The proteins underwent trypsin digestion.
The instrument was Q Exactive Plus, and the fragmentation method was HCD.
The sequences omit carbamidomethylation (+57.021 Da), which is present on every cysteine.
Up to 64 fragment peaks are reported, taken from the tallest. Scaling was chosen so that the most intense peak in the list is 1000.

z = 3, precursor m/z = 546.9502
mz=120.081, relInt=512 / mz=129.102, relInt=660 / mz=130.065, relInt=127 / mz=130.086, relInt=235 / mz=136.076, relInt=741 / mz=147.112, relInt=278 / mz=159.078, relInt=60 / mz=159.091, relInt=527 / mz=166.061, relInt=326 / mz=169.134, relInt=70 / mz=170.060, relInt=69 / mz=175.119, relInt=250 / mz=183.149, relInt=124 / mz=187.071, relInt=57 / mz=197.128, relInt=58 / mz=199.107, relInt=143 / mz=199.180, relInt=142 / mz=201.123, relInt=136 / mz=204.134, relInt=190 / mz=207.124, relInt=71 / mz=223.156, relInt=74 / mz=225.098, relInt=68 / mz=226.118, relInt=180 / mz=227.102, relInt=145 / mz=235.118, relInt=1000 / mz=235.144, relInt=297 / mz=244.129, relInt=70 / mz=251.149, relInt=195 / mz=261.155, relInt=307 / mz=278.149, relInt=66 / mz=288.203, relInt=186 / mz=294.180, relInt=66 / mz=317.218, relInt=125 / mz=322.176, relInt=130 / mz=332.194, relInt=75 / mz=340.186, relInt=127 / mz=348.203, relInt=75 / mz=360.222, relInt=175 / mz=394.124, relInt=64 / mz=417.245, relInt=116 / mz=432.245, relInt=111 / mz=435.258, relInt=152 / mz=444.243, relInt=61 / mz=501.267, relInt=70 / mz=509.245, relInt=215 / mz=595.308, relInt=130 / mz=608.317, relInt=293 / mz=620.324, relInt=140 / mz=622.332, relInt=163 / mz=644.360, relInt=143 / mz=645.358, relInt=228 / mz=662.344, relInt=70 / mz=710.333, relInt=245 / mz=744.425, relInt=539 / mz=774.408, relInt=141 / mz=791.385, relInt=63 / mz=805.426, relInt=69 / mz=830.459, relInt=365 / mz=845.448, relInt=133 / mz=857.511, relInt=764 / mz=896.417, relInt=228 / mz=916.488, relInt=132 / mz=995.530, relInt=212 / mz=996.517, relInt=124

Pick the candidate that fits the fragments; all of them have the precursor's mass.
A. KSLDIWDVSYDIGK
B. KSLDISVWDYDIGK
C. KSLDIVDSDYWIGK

B (KSLDISVWDYDIGK).

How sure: very high, 99%
Interpreted peaks:
m/z 129.10: y1-H2O
m/z 130.09: y1-NH3
m/z 136.08: Y immonium
m/z 147.11: y1
m/z 159.09: W immonium
m/z 199.11: b2-NH3
m/z 204.13: y2
m/z 317.22: y3
m/z 394.12: int. DYD
m/z 432.25: y4
m/z 444.24: b4
m/z 595.31: y5
m/z 644.36: b6
m/z 710.33: y6
m/z 896.42: y7